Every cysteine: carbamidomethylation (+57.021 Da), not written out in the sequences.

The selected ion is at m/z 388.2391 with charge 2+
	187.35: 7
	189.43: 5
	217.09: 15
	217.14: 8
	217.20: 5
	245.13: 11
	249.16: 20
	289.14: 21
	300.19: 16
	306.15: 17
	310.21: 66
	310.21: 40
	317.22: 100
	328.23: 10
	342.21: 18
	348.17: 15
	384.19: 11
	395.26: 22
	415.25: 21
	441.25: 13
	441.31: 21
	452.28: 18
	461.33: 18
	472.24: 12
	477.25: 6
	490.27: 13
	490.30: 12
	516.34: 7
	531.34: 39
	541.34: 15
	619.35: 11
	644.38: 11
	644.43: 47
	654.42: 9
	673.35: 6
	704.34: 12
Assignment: MLTLLGK, 0.85; or anything else, 0.15
Elemental formula: C35H66N8O9S | Calculated monoisotopic mass: 774.4673 Da | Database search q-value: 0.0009 | Protein match: ArsR family/SAM-dependent transcriptional regulator (CCNA_02225, A0A0H3C9V6) | Protein positions: 166-172 | Species: Caulobacter vibrioides | Precursor neutral mass: 774.464 Da | Order not fixed by the main ion series: T3-L4, L5-K7
Ion assignments: 317.22 y3; 531.34 y5; 644.43 y6; 245.13 b2; 300.19 y3-NH3; 441.25 b4-H2O; 217.14 a2; 441.31 int. LTLL

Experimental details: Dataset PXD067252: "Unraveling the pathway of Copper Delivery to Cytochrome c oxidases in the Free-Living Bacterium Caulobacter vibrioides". The sample comes from Caulobacter vibrioides NA1000. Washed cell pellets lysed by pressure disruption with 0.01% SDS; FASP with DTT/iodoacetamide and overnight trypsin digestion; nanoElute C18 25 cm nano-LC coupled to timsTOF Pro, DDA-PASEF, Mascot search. The sample: strain: NA1000; material: whole cells. Digestion enzyme: trypsin. Mass spectrometer used: timsTOF Pro.